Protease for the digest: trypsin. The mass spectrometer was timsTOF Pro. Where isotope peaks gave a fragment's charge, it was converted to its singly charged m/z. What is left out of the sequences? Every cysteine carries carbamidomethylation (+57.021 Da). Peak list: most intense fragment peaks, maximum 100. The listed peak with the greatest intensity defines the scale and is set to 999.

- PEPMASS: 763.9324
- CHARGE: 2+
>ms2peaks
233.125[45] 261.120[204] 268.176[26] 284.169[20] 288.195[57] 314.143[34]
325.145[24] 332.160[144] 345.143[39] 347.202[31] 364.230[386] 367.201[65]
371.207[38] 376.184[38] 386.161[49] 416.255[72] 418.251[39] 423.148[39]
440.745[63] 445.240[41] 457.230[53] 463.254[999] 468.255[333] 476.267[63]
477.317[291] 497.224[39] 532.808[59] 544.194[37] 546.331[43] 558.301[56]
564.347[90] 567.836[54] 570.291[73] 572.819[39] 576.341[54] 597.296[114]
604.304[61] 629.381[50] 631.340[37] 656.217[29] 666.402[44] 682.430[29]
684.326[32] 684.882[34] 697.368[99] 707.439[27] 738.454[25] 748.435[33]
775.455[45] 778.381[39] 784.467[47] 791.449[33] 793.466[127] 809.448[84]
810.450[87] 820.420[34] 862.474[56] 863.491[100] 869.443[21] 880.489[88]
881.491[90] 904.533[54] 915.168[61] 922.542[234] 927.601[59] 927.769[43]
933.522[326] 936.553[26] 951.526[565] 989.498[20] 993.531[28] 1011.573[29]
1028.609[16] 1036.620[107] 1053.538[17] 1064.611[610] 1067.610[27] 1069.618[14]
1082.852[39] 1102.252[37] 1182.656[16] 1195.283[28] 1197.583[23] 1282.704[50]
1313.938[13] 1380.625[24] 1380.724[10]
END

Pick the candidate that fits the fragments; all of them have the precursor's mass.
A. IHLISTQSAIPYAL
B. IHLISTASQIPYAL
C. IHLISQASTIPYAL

The answer is A, IHLISTQSAIPYAL. Matching b and y ions: 13 for A, 10 for B and 9 for C.

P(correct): 99%
Fragment ions: 332.16 (int. PYA); 364.23 (b(3)); 440.75 (b(8)++); 463.25 (y(4)); 476.27 (b(9)++); 477.32 (b(4)); 532.81 (b(10)++); 546.33 (b(5)-H2O); 564.35 (b(5)); 572.82 (b(11)-NH3++); 576.34 (y(5)); 775.46 (b(7)-H2O); 793.47 (b(7)); 862.47 (y(8)); 880.49 (b(8)); 881.49 (b(8) 13C); 933.52 (b(9)-H2O); 951.53 (b(9)); 1036.62 (a(10)); 1064.61 (b(10))